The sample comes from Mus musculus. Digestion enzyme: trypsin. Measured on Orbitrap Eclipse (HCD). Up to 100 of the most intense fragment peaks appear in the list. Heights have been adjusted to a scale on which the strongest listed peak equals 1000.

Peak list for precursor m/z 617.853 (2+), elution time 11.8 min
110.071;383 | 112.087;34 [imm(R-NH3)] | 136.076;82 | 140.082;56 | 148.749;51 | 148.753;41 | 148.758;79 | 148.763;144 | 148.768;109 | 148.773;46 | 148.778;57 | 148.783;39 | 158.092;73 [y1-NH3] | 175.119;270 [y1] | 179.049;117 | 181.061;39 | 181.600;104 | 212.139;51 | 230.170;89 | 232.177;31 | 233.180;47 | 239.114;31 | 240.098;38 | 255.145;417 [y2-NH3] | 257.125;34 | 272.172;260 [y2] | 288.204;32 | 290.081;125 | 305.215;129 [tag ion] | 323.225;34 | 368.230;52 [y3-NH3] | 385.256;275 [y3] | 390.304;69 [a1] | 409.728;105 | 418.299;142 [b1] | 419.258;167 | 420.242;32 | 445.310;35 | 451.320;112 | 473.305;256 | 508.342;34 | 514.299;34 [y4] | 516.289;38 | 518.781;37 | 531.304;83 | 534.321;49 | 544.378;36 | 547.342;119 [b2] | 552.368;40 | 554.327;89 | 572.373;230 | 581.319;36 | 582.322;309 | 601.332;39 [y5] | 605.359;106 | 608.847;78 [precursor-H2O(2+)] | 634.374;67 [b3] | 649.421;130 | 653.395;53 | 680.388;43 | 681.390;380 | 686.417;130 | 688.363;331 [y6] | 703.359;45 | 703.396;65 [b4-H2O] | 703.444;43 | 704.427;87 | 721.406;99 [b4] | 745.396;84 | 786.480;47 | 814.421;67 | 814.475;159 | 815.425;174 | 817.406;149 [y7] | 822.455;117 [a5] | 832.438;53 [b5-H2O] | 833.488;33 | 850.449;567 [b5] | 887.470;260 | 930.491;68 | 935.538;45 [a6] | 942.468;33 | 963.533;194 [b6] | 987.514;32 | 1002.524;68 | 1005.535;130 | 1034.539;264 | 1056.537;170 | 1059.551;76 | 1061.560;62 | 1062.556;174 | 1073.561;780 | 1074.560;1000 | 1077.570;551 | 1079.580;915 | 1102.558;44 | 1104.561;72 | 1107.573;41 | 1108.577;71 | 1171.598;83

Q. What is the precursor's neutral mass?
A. It comes to 1233.691 Da, via (m/z − 1.00728) × 2.

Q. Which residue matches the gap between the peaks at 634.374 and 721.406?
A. The residue matching the gap of 87.032 is serine (S), residue mass 87.032.

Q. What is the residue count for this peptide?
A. 8 residues in total.

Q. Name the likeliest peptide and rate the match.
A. (tmtpro)-LESSELPR (0.99)

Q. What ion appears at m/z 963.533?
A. The ion b6 gives the peak at m/z 963.533; it corresponds to the first 6 residues (LESSEL), charge 1+.

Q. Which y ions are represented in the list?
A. y1, y2, y3, y4, y5, y6 and y7.

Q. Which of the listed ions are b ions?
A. b1, b2, b3, b4, b5 and b6.